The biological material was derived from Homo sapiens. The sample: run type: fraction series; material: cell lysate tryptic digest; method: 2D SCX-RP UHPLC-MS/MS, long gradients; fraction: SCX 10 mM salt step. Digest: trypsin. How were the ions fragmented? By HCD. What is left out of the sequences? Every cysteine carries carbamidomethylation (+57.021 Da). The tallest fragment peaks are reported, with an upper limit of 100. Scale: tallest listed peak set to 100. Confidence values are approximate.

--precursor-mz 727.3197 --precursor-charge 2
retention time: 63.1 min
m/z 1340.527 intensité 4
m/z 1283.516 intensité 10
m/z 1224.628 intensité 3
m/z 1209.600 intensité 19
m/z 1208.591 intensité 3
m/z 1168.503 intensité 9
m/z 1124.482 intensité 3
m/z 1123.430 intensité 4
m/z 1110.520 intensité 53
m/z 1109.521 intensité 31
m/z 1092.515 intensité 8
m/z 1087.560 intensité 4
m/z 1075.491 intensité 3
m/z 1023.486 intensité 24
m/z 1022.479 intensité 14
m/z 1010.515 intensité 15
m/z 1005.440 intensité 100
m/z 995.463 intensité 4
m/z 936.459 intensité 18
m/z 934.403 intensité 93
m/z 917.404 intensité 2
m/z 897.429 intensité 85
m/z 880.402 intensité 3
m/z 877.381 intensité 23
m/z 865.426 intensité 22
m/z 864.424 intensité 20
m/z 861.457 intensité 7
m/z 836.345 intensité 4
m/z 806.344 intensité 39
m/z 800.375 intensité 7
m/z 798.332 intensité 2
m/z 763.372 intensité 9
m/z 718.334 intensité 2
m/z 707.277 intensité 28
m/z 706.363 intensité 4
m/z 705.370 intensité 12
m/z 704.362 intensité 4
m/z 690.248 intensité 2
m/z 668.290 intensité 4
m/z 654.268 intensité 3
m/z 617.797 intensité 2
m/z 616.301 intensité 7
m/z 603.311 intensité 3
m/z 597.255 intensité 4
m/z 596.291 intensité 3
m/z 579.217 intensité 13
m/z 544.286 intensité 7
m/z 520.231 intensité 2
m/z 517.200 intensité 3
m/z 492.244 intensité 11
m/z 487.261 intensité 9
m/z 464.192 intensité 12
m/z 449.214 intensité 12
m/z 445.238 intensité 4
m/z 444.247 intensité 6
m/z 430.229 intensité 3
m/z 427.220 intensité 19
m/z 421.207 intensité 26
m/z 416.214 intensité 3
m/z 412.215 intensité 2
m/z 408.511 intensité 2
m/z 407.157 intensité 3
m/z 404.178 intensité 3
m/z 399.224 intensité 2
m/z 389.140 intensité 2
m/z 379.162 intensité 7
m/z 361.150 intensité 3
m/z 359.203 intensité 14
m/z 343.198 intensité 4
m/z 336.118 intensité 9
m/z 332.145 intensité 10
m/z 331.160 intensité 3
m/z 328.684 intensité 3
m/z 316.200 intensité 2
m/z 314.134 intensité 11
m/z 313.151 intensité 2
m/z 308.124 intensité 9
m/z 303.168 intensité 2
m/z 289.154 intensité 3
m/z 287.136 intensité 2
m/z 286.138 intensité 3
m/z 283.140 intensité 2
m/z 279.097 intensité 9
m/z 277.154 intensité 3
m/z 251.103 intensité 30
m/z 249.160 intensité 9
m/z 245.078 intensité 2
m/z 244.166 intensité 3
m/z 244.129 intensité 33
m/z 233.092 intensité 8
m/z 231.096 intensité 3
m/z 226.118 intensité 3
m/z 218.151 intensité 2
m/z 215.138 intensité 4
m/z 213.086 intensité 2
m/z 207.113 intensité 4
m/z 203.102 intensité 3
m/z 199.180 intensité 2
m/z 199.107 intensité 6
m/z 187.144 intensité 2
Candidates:
  LGN[+0.9840]YAGAVQDCER	firm, 99%
Monoisotopic mass: 1452.6303 Da | Precursor mass error: -3.8 ppm | Bonds covered: 8 of 12 | Protein match: Small glutamine-rich tetratricopeptide repeat-containing protein alpha (SGTA, O43765) | Position in protein: 138-150 | Organism: Homo sapiens | Observed mass: 1452.625 Da | Residues the ladder does not order: L1-N3, C11-R13
Fragment ions:
286.138	b3+
287.136	y2-NH3+
336.118	internal GN[+0.9840]Y
407.157	internal GN[+0.9840]YA
464.192	y3+
579.217	y4+
690.248	y5-NH3+
707.277	y5+
806.344	y6+
877.381	y7+
934.403	y8+
1005.440	y9+
1168.503	y10+